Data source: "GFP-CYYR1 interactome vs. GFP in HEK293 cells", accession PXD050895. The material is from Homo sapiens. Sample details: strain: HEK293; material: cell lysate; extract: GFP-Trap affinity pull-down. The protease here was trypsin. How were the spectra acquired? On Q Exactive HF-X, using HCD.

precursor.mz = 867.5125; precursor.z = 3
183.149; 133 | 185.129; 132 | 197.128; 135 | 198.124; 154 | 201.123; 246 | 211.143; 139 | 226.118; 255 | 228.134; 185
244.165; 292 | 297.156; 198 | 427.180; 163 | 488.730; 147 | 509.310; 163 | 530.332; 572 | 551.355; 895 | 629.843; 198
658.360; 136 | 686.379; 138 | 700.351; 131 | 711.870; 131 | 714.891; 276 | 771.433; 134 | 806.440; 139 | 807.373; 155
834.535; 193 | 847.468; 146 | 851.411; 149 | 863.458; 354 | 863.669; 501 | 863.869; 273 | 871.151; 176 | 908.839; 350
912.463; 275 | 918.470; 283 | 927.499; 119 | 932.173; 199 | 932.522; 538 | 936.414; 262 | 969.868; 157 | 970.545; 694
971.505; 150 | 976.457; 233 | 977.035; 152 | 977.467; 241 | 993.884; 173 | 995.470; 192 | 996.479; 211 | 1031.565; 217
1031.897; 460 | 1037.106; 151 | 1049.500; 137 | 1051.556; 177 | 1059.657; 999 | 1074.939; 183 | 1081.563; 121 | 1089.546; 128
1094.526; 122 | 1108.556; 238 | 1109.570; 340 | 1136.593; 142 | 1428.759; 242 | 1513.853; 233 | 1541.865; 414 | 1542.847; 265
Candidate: SLKRPLEATFDLGIPQAVLPPLPK
Confidence: 0.90
Close rivals: none close
Formula: C122H202N30O32
Mass error: +2.1 ppm
Share of listed intensity explained: 31%
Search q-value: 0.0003
Protein match: Muscleblind-like protein 1 (MBNL1, Q9NR56)
Taxon: Homo sapiens
Observed mass: 2599.516 Da
Order not shown by the fragments: S1-L2, K3-D11, P15-Q16, A17-L19, P20-L22, P23-K24
Fragment annotation: y2+ (244.165), y5+ (551.355), y8+ (834.535), y10+ (1059.657), y10++ (530.332), b2+ (201.123), b11++ (629.843), b12++ (686.379), b13+ (1428.759), b13++ (714.891), b14+ (1541.865), b14++ (771.433), internal PQA (297.156), internal PQAVL (509.310)